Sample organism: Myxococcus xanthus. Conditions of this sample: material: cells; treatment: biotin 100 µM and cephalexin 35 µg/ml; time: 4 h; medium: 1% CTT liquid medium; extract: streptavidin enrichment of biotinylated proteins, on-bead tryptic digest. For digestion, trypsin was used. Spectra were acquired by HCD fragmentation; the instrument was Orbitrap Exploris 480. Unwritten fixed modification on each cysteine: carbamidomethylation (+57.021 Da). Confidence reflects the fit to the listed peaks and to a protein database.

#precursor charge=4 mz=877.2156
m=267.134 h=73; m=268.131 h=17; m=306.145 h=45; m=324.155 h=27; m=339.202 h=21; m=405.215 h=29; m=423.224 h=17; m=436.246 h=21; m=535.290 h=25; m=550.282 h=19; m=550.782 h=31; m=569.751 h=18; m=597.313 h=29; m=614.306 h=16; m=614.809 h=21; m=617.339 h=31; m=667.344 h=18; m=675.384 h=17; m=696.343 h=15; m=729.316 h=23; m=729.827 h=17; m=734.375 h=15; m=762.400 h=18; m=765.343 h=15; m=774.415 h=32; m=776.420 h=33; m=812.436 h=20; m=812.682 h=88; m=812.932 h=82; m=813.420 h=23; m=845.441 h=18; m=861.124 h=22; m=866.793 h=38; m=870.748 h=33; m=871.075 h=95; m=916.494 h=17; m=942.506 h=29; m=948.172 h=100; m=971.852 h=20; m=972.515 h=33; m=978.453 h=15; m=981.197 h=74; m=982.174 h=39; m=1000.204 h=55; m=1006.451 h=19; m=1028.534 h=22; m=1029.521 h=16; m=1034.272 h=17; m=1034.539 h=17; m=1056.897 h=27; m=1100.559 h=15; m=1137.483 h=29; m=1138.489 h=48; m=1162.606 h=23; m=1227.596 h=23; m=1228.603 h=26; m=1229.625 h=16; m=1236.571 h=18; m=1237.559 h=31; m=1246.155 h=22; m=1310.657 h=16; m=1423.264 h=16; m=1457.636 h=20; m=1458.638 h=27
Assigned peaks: 267.134 -> y2; 306.145 -> y3-H2O; 776.420 -> b9; 405.215 -> y4-H2O; 324.155 -> y3; 1028.534 -> b32+++; 1246.155 -> y24++; 339.202 -> b4; 667.344 -> y6; 423.224 -> y4; 675.384 -> b8
Assignment: VAAPPPAATPAAPAPAAEKPVEKPGHQVTSPFVGTF (tentative, 60%) / none of these (tentative, 40%)
Precursor neutral mass: 3504.833 Da